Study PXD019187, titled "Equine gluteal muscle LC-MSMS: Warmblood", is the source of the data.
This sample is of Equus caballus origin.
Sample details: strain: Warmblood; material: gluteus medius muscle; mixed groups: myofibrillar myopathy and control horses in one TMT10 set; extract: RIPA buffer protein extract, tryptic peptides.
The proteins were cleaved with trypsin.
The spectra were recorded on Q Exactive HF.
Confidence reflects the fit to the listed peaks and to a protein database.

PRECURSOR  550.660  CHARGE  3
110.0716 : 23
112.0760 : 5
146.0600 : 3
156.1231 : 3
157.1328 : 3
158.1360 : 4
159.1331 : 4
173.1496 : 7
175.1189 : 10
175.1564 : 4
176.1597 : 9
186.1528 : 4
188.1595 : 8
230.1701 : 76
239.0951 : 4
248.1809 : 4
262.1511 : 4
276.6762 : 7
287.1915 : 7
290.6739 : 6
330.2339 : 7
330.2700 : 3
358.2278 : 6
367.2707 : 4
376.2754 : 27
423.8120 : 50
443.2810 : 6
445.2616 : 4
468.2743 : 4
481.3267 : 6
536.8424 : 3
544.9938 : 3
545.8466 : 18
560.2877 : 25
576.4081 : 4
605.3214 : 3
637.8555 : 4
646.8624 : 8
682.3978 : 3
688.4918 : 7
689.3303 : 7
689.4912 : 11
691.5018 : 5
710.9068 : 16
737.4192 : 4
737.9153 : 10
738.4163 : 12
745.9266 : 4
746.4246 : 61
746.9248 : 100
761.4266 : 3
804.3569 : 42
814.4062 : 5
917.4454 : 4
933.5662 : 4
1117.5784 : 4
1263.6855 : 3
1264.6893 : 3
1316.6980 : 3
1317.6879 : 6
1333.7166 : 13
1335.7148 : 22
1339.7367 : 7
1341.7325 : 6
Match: (tmt)-GASDEDIK(tmt)K(tmt) (confidence 98%)
Matched intensity: 40%
Identified fragments: 230.17 whole tag, 287.19 b1, 330.23 a2, 358.23 b2, 367.27 y2^2, 376.28 y1, 423.81 y3^2, 445.26 b3, 481.33 y4^2, 536.84 y5-H2O^2, 545.85 y5^2, 560.29 b4, 637.86 b8^2, 682.40 y8^2, 689.33 b5, 804.36 b6, 917.45 b7